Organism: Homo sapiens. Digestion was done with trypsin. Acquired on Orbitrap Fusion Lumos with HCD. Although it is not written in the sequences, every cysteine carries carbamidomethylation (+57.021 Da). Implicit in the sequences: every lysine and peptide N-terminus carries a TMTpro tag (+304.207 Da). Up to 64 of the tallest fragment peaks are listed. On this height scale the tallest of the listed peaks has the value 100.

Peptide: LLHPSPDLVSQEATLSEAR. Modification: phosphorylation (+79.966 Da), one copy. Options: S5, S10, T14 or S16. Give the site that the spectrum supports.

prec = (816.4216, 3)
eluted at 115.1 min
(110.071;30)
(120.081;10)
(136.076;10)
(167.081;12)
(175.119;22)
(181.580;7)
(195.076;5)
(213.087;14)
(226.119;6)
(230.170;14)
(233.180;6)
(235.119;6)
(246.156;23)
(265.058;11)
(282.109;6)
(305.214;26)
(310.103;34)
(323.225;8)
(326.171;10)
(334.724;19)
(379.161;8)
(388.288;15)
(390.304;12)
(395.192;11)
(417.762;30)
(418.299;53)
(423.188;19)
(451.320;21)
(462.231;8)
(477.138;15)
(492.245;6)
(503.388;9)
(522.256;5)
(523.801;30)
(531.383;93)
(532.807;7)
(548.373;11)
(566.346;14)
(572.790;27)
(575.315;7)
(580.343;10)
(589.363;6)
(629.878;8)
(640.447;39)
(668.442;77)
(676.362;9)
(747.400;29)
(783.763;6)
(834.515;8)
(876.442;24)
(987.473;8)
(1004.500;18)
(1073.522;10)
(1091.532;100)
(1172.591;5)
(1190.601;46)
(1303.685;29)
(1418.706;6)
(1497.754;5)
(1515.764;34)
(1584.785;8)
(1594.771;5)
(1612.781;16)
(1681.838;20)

There is a fit between y10 at 1091.532, y11 at 1190.601 and y14 at 1515.764 and S5, and none between y10 at 1091.532, y11 at 1190.601 and y14 at 1515.764 and S10. When tested against y10 at 1091.532, y11 at 1190.601 and y14 at 1515.764, the placement at S5 holds and the placement at T14 does not. When tested against y10 at 1091.532, y11 at 1190.601 and y14 at 1515.764, the placement at S5 holds and the placement at S16 does not. S5 is the site: LLHPS[Phospho]PDLVSQEATLSEAR.

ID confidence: 0.99
Fragment matches: y10 = 1091.532; b2 = 531.383; b3 = 668.442; b1 = 418.299; y11 = 1190.601; a3 = 640.447; y14 = 1515.764; b5-H3PO4++ = 417.762; b7-H3PO4++ = 523.801; imm H = 110.071; y12 = 1303.685; y7 = 747.400; b7++ = 572.790; tag ion = 305.214; y8 = 876.442; y2 = 246.156; y1 = 175.119; y16-H3PO4 = 1681.838; b3++ = 334.724; y9 = 1004.500; PS[Phospho]PD internal = 477.138; PD internal = 213.087; a1 = 390.304; PS[Phospho] internal = 265.058; b8-H3PO4++ = 580.343; y10-H2O = 1073.522; PDL internal = 326.171; a2 = 503.388; y6 = 676.362; y4 = 462.231; y15-H3PO4 = 1584.785; b5-H3PO4 = 834.515; b9-H3PO4++ = 629.878; y9-NH3 = 987.473; y5 = 575.315; HP internal = 235.119; y13 = 1418.706; parent-H3PO4+++ = 783.763; y11-H2O = 1172.591; y14-H2O = 1497.754